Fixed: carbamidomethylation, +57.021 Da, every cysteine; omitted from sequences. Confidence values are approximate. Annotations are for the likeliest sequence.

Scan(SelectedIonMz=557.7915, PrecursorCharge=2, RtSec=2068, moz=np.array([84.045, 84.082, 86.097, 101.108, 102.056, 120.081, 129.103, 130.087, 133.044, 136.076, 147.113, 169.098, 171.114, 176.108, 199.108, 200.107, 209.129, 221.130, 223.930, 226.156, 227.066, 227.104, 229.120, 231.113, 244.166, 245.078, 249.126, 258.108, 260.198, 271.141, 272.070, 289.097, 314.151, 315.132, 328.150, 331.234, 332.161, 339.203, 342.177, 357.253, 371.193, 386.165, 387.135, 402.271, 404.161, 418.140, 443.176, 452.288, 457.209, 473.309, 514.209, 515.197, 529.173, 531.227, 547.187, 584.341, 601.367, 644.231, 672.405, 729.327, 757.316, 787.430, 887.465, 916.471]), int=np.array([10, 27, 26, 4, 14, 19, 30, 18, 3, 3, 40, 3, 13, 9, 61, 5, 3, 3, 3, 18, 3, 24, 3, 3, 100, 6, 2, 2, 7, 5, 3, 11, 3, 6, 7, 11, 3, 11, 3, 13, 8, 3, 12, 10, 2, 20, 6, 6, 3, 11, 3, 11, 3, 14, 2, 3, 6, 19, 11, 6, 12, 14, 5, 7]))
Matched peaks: immonium E-H2O = 84.045; immonium K-NH3 = 84.082; immonium L/I = 86.097; immonium K = 101.108; immonium E = 102.056; y1-H2O = 129.103; y1-NH3 = 130.087; y1 = 147.113; a2 = 171.114; b2 = 199.108; y2 = 260.198; internal AQA = 271.141; internal DAQ = 315.132; b3 = 328.150; y3 = 331.234; internal AQAA = 342.177; internal DAQA = 386.165; y4 = 402.271; b4 = 443.176; y5 = 473.309; b5 = 514.209; y6-NH3 = 584.341; y6 = 601.367; y7 = 672.405; y8 = 787.430; y9 = 916.471
Top candidate: [Formyl]-AVEDAQAAALK, 0.85; anything else, 0.15
Formula: C47H79N13O18 | Precursor mass error: +1.7 ppm | Explained intensity: 49% | Cleavages seen: 9 of 10 | Source protein: Uncharacterized protein (SMACR_02671, A0A8S9A356) | Position in protein: 125-135 | Protein's organism: Sordaria macrospora | Measured neutral mass: 1113.568 Da | Order not shown by the fragments: A1-V2

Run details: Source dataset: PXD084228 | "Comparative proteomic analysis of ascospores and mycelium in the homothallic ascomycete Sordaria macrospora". organism=Sordaria macrospora. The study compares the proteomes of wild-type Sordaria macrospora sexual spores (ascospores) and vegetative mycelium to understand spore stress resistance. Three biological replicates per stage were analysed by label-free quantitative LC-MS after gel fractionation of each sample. Experimental condition: genotype: wild type; medium: SWG medium. The sample was digested using trypsin. Tandem mass spectra were obtained on Q Exactive HF by means of HCD fragmentation.